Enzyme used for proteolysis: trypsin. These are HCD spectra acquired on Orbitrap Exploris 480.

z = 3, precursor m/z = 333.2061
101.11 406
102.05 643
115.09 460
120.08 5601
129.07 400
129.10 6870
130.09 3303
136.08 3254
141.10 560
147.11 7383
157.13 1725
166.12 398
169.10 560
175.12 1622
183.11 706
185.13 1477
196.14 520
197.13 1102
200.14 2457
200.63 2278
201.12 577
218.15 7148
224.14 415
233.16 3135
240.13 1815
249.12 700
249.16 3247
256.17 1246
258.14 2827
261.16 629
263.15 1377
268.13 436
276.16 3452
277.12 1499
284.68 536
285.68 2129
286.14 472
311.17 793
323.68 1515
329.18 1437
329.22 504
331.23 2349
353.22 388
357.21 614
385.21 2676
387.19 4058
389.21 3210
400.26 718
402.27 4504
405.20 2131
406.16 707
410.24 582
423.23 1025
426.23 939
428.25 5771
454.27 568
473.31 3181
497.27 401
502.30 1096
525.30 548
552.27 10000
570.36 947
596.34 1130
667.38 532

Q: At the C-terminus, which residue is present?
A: Lysine, K.

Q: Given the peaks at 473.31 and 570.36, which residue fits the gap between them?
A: The gap amounts to 97.05; the matching residue is proline (P) at residue mass 97.05.

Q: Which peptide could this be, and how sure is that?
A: AKEVPAAIAK [0.99]

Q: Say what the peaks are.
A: 147.11 y_1, 218.15 y_2, 129.10 y_1-H2O, 428.25 b_4, 402.27 y_4, 130.09 y_1-NH3, 473.31 y_5, 200.14 b_2, 331.23 y_3, 285.68 y_6++, 240.13 int PAA, 329.18 b_3, 263.15 b_5++, 256.17 int AAI, 596.34 b_6, 570.36 y_6, 311.17 b_3-H2O, 400.26 a_4, 183.11 b_2-NH3, 102.05 immonium E, 357.21 int KEV, 410.24 b_4-H2O, 201.12 y_2-NH3, 454.27 int KEVP, 525.30 b_5, 667.38 b_7, 101.11 immonium K, 166.12 y_3++, 353.22 int PAAI

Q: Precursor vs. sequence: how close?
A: Error in ppm: -0.3 (calculated m/z 333.2062).

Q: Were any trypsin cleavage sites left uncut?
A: n = 1; after K2.